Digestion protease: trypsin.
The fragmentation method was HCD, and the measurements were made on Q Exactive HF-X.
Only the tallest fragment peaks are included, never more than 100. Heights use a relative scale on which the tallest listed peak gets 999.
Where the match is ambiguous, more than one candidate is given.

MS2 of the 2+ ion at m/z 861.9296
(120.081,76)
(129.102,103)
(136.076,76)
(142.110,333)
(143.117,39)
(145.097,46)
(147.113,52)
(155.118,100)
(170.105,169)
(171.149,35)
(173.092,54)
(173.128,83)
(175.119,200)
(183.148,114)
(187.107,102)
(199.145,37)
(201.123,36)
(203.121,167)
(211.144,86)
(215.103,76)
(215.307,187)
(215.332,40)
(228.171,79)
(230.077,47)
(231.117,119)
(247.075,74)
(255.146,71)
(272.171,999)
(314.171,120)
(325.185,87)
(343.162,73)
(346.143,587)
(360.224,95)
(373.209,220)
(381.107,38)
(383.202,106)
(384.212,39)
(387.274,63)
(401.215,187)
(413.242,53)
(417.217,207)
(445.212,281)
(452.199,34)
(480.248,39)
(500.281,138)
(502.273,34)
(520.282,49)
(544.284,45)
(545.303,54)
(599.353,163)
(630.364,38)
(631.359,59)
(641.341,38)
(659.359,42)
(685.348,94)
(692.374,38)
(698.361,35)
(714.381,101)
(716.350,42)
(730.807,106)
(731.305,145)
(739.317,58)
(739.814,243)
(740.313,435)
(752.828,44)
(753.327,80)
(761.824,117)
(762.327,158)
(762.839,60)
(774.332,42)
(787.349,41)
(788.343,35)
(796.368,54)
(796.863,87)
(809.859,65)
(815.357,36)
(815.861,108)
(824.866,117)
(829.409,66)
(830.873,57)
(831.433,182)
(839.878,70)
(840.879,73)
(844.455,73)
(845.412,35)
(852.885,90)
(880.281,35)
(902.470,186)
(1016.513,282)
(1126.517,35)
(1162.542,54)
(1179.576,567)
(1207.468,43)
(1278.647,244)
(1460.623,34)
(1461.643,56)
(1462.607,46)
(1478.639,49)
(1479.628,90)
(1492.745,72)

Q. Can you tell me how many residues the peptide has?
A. It has 15 residues.

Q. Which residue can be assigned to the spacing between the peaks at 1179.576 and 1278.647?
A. Delta = 99.071; match: valine (V) (residue mass 99.068).

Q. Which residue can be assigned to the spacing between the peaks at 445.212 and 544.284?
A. Subtraction gives 99.072, which matches the residue mass of valine (V) (99.068).

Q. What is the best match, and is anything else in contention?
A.
#1 VMDVVYNASNNELVR - confident

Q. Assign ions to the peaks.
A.
| m/z | ion |
|---|---|
| 346.143 | b3 |
| 1179.576 | y10 |
| 1016.513 | y9 |
| 445.212 | b4 |
| 1278.647 | y11 |
| 417.217 | a4 |
| 175.119 | y1 |
| 902.470 | y8 |
| 831.433 | y7 |
| 203.121 | a2 |
| 314.171 | int DVV |
| 231.117 | b2 |
| 136.076 | Imm-Y |
| 1492.745 | y13 |
| 387.274 | y3 |
| 1162.542 | y10-NH3 |
| 544.284 | b5 |
| 630.364 | y5 |

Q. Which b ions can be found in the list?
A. b2, b3, b4 and b5.